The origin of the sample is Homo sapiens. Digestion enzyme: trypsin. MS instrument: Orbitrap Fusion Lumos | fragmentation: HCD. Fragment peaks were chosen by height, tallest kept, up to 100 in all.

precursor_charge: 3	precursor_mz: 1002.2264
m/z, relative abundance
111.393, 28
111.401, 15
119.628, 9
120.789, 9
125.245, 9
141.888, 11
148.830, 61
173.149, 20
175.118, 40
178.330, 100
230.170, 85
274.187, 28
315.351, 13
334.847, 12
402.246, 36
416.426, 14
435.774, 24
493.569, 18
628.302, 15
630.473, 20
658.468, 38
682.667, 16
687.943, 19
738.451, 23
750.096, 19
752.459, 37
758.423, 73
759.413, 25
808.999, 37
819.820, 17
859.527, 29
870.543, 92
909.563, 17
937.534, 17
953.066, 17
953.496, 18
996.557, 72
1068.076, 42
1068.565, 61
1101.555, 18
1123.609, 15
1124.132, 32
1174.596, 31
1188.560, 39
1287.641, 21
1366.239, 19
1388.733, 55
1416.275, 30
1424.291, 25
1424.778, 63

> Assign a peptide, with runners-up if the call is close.
[TMT6plex]-AK[TMT6plex]PDFK[TMT6plex]ELTVSNNDINEAGVR
Probability: 0.99

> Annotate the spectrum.
175.118 (y1) | 230.170 (tag ion) | 274.187 (y2) | 402.246 (y4) | 435.774 (b4²⁺) | 628.302 (y6-NH3) | 630.473 (a2) | 658.468 (b2) | 687.943 (b6²⁺) | 752.459 (b7²⁺) | 758.423 (y7) | 808.999 (b8²⁺) | 859.527 (b9²⁺) | 870.543 (b4) | 996.557 (precursor-NH3³⁺) | 1068.076 (y17²⁺) | 1124.132 (b14²⁺) | 1188.560 (y11) | 1287.641 (y12) | 1366.239 (b19²⁺)

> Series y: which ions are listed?
y1, y2, y4, y7, y11, y12 and y17.

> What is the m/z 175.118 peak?
m/z 175.118 is y1: the last residue (R), charge 1+.

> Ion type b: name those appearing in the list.
b2, b4, b6, b7, b8, b9, b14 and b19.

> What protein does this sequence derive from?
Ribonuclease inhibitor (RNH1, P13489), residues 168 to 188.